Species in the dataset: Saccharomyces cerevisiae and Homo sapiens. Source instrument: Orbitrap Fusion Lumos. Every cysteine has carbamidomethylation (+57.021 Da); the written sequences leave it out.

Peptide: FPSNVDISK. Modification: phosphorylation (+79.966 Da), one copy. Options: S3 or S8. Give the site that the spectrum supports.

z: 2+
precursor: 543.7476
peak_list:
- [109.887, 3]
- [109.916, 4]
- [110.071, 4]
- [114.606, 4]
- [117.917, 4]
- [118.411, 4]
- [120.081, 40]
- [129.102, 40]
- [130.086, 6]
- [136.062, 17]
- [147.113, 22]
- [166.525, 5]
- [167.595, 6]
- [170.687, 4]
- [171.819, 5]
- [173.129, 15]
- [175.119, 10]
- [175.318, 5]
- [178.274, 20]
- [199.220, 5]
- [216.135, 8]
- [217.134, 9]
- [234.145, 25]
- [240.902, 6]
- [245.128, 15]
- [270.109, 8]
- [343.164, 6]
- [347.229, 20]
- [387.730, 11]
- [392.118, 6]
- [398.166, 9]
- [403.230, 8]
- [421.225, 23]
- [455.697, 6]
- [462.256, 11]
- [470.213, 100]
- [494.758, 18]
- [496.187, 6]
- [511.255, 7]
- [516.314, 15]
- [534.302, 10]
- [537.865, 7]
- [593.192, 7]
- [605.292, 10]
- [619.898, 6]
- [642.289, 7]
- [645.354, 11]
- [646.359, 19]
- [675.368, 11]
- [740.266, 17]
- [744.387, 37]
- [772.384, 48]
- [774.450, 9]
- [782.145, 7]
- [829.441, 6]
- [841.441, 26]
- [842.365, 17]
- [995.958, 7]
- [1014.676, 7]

The site is S3, that is, FPS(ph)NVDISK. Putting the modification on S3 matches y2+ at 234.145, y3+ at 347.229 and b6+ at 740.266; putting it on S8 does not.

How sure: high, 99%
Fragment assignments: 120.081 [imm(F)], 129.102 [y1-H2O+], 130.086 [y1-NH3+], 147.113 [y1+], 216.135 [y2-H2O+], 217.134 [a2+], 234.145 [y2+], 245.128 [b2+], 347.229 [y3+], 421.225 [y8-H3PO4++], 462.256 [y4+], 470.213 [y8++], 494.758 [precursor-H3PO4++], 593.192 [int PS(ph)NVD], 642.289 [b6-H3PO4+], 675.368 [y6+], 740.266 [b6+], 744.387 [y7-H3PO4+], 841.441 [y8-H3PO4+], 842.365 [y7+]